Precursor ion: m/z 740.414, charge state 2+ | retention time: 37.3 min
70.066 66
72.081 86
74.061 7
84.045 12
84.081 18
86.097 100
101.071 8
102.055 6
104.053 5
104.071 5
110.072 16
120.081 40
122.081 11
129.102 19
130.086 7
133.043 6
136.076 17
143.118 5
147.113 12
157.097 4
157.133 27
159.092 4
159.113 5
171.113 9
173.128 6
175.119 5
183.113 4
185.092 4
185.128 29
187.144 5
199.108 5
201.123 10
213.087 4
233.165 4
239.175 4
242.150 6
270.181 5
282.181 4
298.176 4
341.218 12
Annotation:
147.11,y1 +K
185.13,b2 +AL
341.22,b4 +VG
129.10,y1-H2O
130.09,y1-NH3
157.13,a2
143.12,int(GI-CO)
157.10,int(VG)
171.11,int(GI)
270.18,int(LVG)
72.08,immonium V
84.05,immonium Q-NH3
84.08,immonium K-NH3
86.10,immonium L/I
101.07,immonium Q
120.08,immonium F
136.08,immonium Y
Candidates: {"ALVGIFLNDQYVK": "90%"}
PTMs: none
Calculated monoisotopic mass: 1478.8133 Da
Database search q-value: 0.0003
Precursor neutral mass: 1478.813 Da
Order not shown by the fragments: A1-L2, V3-G4, I5-V12

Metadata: Cleavage enzyme: trypsin. Instrument = Q Exactive HF.